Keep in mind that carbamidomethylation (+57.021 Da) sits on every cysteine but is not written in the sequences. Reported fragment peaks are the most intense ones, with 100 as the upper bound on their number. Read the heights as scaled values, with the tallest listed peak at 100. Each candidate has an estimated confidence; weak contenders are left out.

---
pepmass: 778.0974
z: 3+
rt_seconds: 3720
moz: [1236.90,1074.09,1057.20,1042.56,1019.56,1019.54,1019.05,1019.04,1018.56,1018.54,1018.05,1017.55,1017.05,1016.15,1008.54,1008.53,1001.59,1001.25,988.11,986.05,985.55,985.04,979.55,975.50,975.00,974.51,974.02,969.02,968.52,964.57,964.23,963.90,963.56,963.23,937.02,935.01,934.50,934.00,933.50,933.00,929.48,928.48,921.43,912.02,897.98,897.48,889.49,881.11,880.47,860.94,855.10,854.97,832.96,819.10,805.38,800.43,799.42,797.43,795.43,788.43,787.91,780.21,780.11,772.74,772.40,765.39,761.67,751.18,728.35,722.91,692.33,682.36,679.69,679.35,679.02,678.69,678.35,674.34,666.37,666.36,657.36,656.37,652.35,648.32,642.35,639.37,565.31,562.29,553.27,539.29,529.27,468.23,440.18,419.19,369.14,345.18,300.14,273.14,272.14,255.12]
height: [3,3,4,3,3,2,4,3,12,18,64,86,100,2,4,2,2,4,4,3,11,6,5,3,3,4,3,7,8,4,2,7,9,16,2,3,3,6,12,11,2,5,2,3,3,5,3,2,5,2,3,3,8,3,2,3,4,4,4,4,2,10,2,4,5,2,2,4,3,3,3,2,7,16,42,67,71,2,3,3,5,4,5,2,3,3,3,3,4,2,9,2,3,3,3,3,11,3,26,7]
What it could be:
1. WLPAAEALLQM(ox)IVTHLPSPTK (prob. 0.99)
PTMs: oxidation on M11
Formula: C108H174N26O29S
Precursor mass error: +1.8 ppm
Share of listed intensity explained: 31%
Bonds covered: 10 of 20
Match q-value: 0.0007
Stretches of unproven order: W1-L2, A7-I12, T14-H15, P17-S18, P19-K21
Matched peaks:
272.14	a2
300.14	b2
345.18	y3
468.23	b4
529.27	y5
539.29	b5
642.35	y6
678.35	y19+++
832.96	y15++
880.47	y8
933.50	y17++
968.52	y18++
979.55	y9
985.55	b18-H2O++
1017.05	y19++

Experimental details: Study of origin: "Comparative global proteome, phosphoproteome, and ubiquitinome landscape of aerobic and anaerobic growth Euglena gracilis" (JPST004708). The analysed material came from Euglena gracilis. Sample conditions: strain: NIES-48; material: cells; treatment: aerobic; medium: nitrogen-free modified Cramer-Myers medium pH 3.5; extract: K-epsilon-GG ubiquitin remnant peptide enrichment; method: timsTOF HT, 60 min gradient, DDA. Proteolysis: trypsin. Fragment m/z values are accurate only to about 0.5.